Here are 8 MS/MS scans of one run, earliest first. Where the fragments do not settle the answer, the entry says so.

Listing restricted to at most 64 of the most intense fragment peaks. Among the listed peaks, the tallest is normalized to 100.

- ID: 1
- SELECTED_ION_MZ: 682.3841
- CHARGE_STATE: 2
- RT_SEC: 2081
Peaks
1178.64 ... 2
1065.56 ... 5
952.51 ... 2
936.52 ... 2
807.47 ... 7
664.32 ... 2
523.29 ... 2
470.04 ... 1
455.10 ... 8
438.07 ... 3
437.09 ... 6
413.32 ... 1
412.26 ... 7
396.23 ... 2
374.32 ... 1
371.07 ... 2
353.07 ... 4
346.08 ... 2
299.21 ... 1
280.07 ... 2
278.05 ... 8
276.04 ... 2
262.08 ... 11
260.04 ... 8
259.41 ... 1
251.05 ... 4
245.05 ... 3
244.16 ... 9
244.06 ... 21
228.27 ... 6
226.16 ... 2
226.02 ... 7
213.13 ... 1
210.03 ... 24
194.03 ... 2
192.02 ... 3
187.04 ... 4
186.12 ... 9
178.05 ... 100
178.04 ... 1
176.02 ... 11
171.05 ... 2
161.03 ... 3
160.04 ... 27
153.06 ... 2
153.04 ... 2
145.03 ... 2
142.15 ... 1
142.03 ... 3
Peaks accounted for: {"b1": 186.12, "y2-H2O": 226.16, "y2": 244.16, "b2": 299.21, "y4": 412.26, "y5-NH3": 523.29, "y8": 807.47, "y9": 936.52, "b8": 952.51, "y10": 1065.56, "y11": 1178.64}
Sequences that fit:
* (+57.02)-KLEEPVAQPAPK (prob. 0.30)
* K(+57.02)LEEPVAQPAPK (prob. 0.10)
* anything else (prob. 0.60)
Same sequence; the site is what is uncertain.

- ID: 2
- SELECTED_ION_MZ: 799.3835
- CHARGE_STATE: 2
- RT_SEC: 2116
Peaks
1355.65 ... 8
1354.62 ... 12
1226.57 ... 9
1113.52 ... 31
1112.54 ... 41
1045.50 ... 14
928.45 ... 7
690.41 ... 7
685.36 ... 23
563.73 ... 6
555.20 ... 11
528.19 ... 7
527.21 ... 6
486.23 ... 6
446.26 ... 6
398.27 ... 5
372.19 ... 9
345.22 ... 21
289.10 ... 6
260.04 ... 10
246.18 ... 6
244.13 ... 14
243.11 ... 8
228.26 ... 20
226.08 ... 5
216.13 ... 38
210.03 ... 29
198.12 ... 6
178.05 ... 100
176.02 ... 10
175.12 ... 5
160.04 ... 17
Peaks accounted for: {"y1": 175.12, "a2": 216.13, "b2": 244.13, "y3": 345.22, "b3": 372.19, "b4": 486.23, "y6": 685.36, "y8": 928.45, "y10": 1112.54, "y11": 1226.57, "y12": 1354.62}
Sequences that fit:
* (+57.02)-SVQNPSNEPQDGIR (prob. 0.70)
* anything else (prob. 0.30)

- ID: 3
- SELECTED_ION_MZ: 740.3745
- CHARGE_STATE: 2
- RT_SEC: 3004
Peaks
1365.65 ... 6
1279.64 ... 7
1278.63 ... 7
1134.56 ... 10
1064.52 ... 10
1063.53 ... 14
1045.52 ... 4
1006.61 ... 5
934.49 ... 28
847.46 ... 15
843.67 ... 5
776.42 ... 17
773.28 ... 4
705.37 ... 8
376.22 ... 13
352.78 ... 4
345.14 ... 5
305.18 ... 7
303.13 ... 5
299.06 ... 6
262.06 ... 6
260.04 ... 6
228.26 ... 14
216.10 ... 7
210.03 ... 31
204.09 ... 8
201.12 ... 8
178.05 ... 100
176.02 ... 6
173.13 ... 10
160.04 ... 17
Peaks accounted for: {"a2": 173.13, "b2": 201.12, "internal SGA": 216.10, "internal SSGA": 303.13, "y3": 305.18, "y4": 376.22, "y7": 705.37, "y8": 776.42, "y9": 847.46, "y10": 934.49, "y11-H2O": 1045.52, "y11": 1063.53, "y12": 1134.56, "y14": 1278.63, "y14 M+1": 1279.64, "y15": 1365.65}
Sequences that fit:
* LSSGAESAADTIASAK isolated at M+1 (prob. 0.99)
Intensity explained: 42%

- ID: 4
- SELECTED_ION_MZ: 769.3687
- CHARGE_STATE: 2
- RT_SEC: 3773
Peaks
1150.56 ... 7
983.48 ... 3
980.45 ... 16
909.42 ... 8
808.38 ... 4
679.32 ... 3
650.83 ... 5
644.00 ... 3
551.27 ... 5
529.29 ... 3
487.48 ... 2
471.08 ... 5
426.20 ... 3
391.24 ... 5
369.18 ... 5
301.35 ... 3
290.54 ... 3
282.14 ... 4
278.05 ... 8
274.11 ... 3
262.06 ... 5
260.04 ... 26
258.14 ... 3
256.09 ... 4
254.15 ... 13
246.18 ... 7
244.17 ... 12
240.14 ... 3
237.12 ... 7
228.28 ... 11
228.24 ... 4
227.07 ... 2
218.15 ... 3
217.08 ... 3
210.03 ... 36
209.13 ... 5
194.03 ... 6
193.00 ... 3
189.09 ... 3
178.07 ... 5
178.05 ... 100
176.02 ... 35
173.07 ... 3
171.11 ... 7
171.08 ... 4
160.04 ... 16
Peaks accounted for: {"b2": 171.11, "b3-H2O": 240.14, "y2": 244.17, "b3": 258.14, "b4-H2O": 369.18, "y3": 391.24, "b5-H2O": 426.20, "y4": 551.27, "y5": 679.32, "y6": 808.38, "y7": 909.42, "y8": 980.45, "y10": 1150.56}
Sequences that fit:
* LGSEGLATEQC(+57.02)FPK isolated at M+1 (prob. 0.90)
Intensity explained: 19%

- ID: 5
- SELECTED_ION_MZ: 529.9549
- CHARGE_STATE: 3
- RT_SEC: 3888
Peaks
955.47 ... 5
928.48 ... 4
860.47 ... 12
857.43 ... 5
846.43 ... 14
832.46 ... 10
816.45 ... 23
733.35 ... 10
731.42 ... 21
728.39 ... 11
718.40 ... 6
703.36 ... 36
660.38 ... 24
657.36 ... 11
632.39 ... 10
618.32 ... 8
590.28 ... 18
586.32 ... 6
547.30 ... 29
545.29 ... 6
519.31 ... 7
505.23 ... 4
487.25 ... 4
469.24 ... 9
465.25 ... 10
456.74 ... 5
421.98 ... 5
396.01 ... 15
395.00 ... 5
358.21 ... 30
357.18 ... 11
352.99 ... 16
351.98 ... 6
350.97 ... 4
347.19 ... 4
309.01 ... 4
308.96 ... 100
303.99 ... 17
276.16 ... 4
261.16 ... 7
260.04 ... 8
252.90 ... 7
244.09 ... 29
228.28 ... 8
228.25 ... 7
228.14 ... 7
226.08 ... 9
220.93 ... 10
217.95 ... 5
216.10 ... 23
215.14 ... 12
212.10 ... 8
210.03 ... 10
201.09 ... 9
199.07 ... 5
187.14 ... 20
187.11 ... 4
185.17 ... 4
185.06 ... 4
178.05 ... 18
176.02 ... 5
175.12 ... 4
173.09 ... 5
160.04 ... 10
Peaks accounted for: {"y2": 261.16, "y3": 358.21, "y4-H2O": 469.24, "y4": 487.25, "a4": 519.31, "b4": 547.30, "y5": 586.32, "a5": 632.39, "y6": 657.36, "b5": 660.38, "y7": 728.39, "b6": 731.42, "y8": 857.43, "b7": 860.47, "y9": 928.48}
Sequences that fit:
* (+57.02)-RVSFIAEAAVEPNK (prob. 0.65)
* anything else (prob. 0.35)

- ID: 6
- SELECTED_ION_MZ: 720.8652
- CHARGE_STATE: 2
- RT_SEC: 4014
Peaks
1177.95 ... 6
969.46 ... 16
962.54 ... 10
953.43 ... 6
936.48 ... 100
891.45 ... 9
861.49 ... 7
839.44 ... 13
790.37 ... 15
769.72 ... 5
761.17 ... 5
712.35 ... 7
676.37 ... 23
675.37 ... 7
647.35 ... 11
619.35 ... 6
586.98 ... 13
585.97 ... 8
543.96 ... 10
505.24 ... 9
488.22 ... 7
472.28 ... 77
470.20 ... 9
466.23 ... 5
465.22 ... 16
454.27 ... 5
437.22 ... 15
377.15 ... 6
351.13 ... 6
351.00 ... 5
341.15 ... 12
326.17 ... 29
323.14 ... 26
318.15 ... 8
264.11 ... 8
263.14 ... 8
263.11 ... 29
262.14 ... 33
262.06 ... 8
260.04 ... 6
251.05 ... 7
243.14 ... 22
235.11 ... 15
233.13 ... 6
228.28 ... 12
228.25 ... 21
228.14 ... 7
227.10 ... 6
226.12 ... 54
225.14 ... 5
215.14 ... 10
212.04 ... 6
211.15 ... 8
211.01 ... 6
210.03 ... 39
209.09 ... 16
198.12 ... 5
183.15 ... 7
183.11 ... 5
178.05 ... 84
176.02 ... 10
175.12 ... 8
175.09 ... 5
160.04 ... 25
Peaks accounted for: {"a2": 235.11, "y2": 262.14, "b2": 263.11, "internal PYG": 318.15, "internal PLD": 326.17, "b3": 377.15, "y4-H2O": 454.27, "internal PYGF": 465.22, "y4": 472.28, "b4-NH3": 488.22, "b4": 505.24, "y5": 619.35, "y6": 676.37, "parent-NH3²⁺": 712.35, "y7": 839.44, "y8": 936.48, "b8": 969.46}
Sequences that fit:
* FDNKPYGFPLDK (prob. 0.99)
Intensity explained: 40%

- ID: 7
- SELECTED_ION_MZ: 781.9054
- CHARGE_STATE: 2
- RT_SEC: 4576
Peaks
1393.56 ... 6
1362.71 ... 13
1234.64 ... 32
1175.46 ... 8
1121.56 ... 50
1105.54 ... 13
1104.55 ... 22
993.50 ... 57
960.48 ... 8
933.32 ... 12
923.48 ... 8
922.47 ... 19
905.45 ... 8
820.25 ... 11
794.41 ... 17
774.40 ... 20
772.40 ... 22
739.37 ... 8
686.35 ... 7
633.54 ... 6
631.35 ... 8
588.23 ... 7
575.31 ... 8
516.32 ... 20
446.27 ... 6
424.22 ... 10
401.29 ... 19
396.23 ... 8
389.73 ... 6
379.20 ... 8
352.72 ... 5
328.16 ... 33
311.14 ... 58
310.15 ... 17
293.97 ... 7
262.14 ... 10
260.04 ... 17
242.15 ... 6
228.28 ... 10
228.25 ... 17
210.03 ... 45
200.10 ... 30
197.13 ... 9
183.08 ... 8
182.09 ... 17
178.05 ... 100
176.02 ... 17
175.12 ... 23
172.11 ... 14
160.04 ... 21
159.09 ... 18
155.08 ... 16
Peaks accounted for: {"a2": 172.11, "y1": 175.12, "b2-H2O": 182.09, "b2-NH3": 183.08, "b2": 200.10, "internal QI": 242.15, "b3-H2O": 310.15, "b3-NH3": 311.14, "b3": 328.16, "y3": 401.29, "b4-NH3": 424.22, "y4": 516.32, "y5": 631.35, "parent-H2O²⁺": 772.40, "y6": 794.41, "y7": 922.47, "y8": 993.50, "y9-NH3": 1104.55, "y9": 1121.56, "y10": 1234.64, "y11": 1362.71}
Sequences that fit:
* QAQIQAQYDDLLR isolated at M+1 (prob. 0.99)
Intensity explained: 52%

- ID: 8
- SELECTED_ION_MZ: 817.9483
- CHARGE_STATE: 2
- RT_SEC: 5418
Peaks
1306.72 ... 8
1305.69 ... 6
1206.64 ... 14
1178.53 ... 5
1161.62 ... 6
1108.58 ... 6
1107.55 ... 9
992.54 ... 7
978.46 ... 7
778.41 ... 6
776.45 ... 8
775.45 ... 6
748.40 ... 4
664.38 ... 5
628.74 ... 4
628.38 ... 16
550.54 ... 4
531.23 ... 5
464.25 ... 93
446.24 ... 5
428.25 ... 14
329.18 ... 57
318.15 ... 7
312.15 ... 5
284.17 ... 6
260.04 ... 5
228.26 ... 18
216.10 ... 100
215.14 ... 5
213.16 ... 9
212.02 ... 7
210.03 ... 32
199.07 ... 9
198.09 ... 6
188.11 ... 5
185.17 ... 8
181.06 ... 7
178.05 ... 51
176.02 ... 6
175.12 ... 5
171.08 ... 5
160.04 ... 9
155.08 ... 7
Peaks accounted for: {"internal PG": 155.08, "internal LV-CO": 185.17, "a2": 188.11, "b2-H2O": 198.09, "b2-NH3": 199.07, "internal LV": 213.16, "internal TL": 215.14, "b2": 216.10, "b3-NH3": 312.15, "internal PGY": 318.15, "b3": 329.18, "b4": 428.25, "y4": 464.25, "y7": 778.41, "y9": 992.54, "y10": 1107.55, "y11": 1206.64, "y12": 1305.69, "b13-H2O": 1306.72}
Sequences that fit:
* SQLVVDTLNSIPGYK isolated at M+1 (prob. 0.99)
Intensity explained: 62%

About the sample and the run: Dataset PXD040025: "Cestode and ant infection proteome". In terms of species, the sample is from Temnothorax nylanderi. Haemolymph in ammonium bicarbonate, reduced (DTT), alkylated (iodoacetamide), LysC/trypsin digested, C18 StageTip; nanoLC 50 cm C18, 90 min gradient, Orbitrap Exploris 480 Top20 DDA with HCD. Protease used: trypsin. Fragmentation: HCD.